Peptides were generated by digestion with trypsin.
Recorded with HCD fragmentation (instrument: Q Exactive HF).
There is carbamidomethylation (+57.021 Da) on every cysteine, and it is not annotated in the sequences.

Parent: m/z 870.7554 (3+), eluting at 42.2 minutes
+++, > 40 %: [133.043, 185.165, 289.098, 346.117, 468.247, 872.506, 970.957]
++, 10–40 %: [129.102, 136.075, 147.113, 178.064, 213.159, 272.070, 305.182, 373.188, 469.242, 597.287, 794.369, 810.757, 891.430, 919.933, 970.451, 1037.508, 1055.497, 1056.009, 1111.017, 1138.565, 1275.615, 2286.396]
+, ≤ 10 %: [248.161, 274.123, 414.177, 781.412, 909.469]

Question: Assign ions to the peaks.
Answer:
147.113,y1
248.161,y2
305.182,y3
468.247,y4
597.287,y5
781.412,y7
909.469,y8
1037.508,y9
1138.565,y10
1275.615,y11
891.430,y16++
919.933,y17++
970.451,y18++
1055.497,y20++
213.159,b2
373.188,b3
129.102,y1-H2O
1111.017,y21-NH3++
185.165,a2
274.123,internal-IC
289.098,internal-CQ
346.117,internal-CQG
133.043,immonium C(cam)
136.075,immonium Y
970.957,y18++ 13C

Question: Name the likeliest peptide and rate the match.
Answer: VICQGITGSQGSFHTQQAIEYGTK - very high

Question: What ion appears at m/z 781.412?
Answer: m/z 781.412 = y7; the last 7 residues (AIEYGTK), charge 1+.